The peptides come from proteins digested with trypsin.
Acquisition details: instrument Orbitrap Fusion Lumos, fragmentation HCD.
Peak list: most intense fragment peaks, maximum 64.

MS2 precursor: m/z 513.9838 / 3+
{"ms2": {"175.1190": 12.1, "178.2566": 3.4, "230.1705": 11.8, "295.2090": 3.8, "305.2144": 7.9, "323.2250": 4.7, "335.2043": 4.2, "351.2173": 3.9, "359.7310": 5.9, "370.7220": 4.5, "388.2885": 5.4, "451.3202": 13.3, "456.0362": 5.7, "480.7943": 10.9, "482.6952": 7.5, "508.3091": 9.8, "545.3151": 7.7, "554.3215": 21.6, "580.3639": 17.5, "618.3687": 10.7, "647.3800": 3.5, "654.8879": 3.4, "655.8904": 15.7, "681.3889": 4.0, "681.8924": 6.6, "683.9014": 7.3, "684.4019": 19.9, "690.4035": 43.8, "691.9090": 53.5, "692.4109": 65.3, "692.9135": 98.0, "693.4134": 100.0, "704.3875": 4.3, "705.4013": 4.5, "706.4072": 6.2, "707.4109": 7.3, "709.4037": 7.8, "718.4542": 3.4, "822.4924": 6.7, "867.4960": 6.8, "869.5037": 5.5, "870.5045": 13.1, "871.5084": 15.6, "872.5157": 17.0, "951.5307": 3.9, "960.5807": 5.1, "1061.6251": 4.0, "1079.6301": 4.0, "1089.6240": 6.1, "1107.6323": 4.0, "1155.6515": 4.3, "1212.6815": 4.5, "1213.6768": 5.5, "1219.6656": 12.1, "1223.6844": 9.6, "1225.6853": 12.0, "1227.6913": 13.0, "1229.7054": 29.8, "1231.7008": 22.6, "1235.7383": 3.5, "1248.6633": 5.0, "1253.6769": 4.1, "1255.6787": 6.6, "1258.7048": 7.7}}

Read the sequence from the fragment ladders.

Given a precursor m/z of 513.9838 and a charge of 3+, the neutral mass equals 1538.930 Da.

y ladder from the C-terminus, baseline water + proton = 19.018:
y1 451.3202: +432.3024 = K(+304.21)
y2 580.3639: +129.0437 = E
y3 709.4037: +129.0398 = E
y4 822.4924: +113.0887 = L/I
y5 951.5307: +129.0383 = E
MH+ exceeds the last y ion by 588.41, corresponding to a gap (could be K(+304.21) + R, in either order)

The b-ion series, read from the N-terminus, with a start of 1.007 (one proton):
b(n) 718.4542: +717.4469 = a gap, not read here
b(n) 960.5807: +242.1265 = a gap (could be E + L/I, in either order)
b(n) 1089.6240: +129.0433 = E
MH+ minus water minus the last b ion: 432.30 = K(+304.21)

Together the steps give [gap 588.41]ELEEK[TMTpro], with each open stretch written as its mass. Mass does not tell L from I, so L stands for either.

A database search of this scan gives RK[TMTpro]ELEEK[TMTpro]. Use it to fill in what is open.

The gap of 588.41 is RK[TMTpro], calculated 588.403.
Whole peptide: calculated 1538.928 Da, measured 1538.930.

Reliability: near certain
Ions assigned: 580.3639 y(2) | 451.3202 y(1) | 480.7943 b(5) 2+ | 508.3091 parent-NH3 3+ | 305.2144 whole tag | 709.4037 y(3) | 545.3151 b(6) 2+ | 683.9014 y(6)-NH3 2+ | 822.4924 y(4) | 1089.6240 b(6) | 359.7310 b(3) 2+ | 960.5807 b(5) | 1061.6251 a(6) | 351.2173 b(3)-NH3 2+ | 951.5307 y(5) | 295.2090 b(2) 2+ | 718.4542 b(3)